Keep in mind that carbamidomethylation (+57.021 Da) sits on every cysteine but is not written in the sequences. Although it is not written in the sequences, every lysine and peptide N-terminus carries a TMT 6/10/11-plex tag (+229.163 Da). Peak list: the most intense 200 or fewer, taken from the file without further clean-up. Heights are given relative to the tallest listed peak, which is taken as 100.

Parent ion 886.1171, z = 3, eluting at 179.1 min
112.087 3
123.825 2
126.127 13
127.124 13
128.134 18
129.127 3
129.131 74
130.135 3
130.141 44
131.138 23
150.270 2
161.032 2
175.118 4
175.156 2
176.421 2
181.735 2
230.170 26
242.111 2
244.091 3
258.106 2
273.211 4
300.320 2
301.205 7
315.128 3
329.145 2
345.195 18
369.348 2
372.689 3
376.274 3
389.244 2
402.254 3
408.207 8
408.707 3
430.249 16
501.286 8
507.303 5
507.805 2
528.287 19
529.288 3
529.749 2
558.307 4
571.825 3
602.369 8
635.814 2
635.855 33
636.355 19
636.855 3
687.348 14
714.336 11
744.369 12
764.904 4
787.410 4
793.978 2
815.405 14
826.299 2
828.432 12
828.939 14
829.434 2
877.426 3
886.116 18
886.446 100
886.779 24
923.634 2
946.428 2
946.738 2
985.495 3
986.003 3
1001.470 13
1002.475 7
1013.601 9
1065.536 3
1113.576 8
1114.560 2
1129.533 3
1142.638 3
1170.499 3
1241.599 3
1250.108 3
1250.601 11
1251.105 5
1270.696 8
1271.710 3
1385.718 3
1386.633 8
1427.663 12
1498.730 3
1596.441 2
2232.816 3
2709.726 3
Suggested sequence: AEAGEGAADGAAADGAEGAKPAAGGR (0.99)
Calculated monoisotopic mass: 2655.3254 Da
Precursor error: +1.5 ppm
Matched intensity: 65%
Order taken from the database: A8-D9, G10-A11, G15-A16, G18-K20, P21-G25
Annotated peaks: 112.087 is imm(R-NH3), 126.127 is reporter ion, 127.124 is reporter ion, 128.134 is reporter ion, 129.127 is reporter ion, 129.131 is reporter ion, 130.135 is reporter ion, 130.141 is reporter ion, 131.138 is reporter ion, 175.118 is y1, 230.170 is tag ion, 244.091 is int GEG, 258.106 is int EAG, 273.211 is a1, 301.205 is b1, 315.128 is int AGEG, 329.145 is int EGAA, 402.254 is a2, 430.249 is b2, 501.286 is b3, 507.303 is y9++, 507.805 is y9++ isotope, 528.287 is y6, 529.288 is y6 isotope, 558.307 is b4, 571.825 is y10++, 635.855 is y12++, 636.355 is y12++ isotope, 636.855 is y12++ 2nd isotope, 687.348 is b5, 744.369 is b6, 787.410 is a7, 815.405 is b7, 828.432 is y17++, 828.939 is y17++ isotope, 829.434 is y17++ 2nd isotope, 877.426 is y18-NH3++, 886.116 is precursor+++, 985.495 is y21++, 986.003 is y21++ isotope, 1001.470 is b9, 1002.475 is b9 isotope, 1013.601 is y9, 1129.533 is b11, 1142.638 is y10, 1241.599 is b25++, 1270.696 is y12, 1271.710 is y12 isotope, 1385.718 is y13, 1386.633 is b14

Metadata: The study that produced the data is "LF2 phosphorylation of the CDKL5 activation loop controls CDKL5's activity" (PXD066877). organism=Chlamydomonas reinhardtii. The sample: method: TMT 6-plex, Q Exactive Plus. The protein sample was treated with trypsin for digestion. Fragmentation by HCD.